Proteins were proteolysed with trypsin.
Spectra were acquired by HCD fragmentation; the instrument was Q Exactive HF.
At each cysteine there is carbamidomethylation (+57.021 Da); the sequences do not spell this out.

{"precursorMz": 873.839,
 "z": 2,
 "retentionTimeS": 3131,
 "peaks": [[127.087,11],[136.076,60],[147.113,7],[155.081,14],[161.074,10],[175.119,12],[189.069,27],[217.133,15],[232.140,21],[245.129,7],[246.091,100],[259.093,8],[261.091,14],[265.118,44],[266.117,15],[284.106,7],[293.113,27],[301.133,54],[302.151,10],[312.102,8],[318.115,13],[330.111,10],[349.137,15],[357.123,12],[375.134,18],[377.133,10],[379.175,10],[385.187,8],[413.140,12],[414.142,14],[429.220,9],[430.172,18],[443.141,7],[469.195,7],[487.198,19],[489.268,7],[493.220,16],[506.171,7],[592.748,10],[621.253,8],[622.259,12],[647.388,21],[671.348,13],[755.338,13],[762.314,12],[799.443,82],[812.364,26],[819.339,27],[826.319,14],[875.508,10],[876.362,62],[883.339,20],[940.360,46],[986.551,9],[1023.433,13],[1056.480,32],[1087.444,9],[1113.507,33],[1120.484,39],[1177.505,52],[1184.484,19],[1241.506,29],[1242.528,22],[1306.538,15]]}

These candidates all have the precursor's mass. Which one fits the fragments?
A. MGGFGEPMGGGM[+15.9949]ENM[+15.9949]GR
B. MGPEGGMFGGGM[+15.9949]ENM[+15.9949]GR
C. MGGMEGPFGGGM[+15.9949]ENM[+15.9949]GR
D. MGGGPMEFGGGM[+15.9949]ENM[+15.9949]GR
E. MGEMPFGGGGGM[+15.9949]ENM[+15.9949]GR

Answer: C
Totals of matched b and y ions: 10 for A, 10 for B, 16 for C, 11 for D and 10 for E.

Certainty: 99%
Fragment ions: 175.12: y1, 232.14: y2, 379.18: y3, 493.22: y4, 622.26: y5, 826.32: y7, 883.34: y8, 940.36: y9, 1184.48: y11, 592.75: y11(2+), 1241.51: y12, 621.25: y12(2+), 189.07: b2, 246.09: b3, 377.13: b4, 506.17: b5, 429.22: y4-CH4SO, 762.31: y7-CH4SO, 819.34: y8-CH4SO, 876.36: y9-CH4SO, 1023.43: y10-CH4SO, 1120.48: y11-CH4SO, 1177.51: y12-CH4SO, 161.07: a2, 349.14: a4, 302.15: GPF internal, 375.13: GGME internal